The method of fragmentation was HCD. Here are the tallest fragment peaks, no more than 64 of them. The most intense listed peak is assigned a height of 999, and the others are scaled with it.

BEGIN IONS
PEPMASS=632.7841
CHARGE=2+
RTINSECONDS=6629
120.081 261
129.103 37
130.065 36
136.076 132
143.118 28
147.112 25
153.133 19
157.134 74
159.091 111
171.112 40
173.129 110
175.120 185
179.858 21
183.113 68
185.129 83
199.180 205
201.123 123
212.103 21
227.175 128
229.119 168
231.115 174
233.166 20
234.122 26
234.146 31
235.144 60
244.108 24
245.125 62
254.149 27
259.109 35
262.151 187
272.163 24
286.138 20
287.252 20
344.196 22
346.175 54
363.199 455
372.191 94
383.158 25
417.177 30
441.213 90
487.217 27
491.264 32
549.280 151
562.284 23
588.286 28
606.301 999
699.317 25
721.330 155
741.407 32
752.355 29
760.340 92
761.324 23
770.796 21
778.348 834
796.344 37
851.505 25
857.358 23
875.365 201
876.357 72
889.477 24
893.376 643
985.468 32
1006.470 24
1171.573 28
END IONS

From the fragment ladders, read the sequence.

The precursor has m/z 632.7841 and charge 2+, which gives a neutral mass of 1263.554 Da.

y series, read from the C-terminus, starting from water plus a proton (19.018):
y1 175.120: +156.102 = R
y2 262.151: +87.031 = S
y3 363.199: +101.048 = T
y4 549.280: +186.081 = W
y5 606.301: +57.021 = G
y6 721.330: +115.029 = D
y7 778.348: +57.018 = G
y8 893.376: +115.028 = D
y9 1006.470: +113.094 = L/I
Remaining mass between the last y ion and MH+: 258.09 = maybe E + E

In the b series, reading runs from the N-terminus and begins at a proton (1.007):
b2 259.109: +258.102 = maybe E + E
b3 372.191: +113.082 = L/I
b4 487.217: +115.026 = D

What the steps support is [258.102 Da]LDGDGWTSR; they leave the rest open. L is written for L/I.

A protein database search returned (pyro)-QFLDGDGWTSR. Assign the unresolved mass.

- (pyro)-QF: calculated 258.100, observed 258.102
Peptide mass: 1263.552 Da (calculated).

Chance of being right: 99%
Fragment assignments:
- immonium F, 120.08
- immonium W, 159.09
- y(1), 175.12
- int LD-CO, 201.12
- int LD, 229.12
- a(2), 231.12
- int GW, 244.11
- y(2)-NH3, 245.13
- b(2), 259.11
- y(2), 262.15
- int LDG, 286.14
- a(3), 344.20
- y(3)-NH3, 346.18
- y(3), 363.20
- b(3), 372.19
- b(4), 487.22
- y(4), 549.28
- y(5)-H2O, 588.29
- y(5), 606.30
- y(6), 721.33
- y(7)-H2O, 760.34
- y(7)-NH3, 761.32
- y(7), 778.35
- y(8)-H2O, 875.37
- y(8)-NH3, 876.36
- y(8), 893.38
- y(9), 1006.47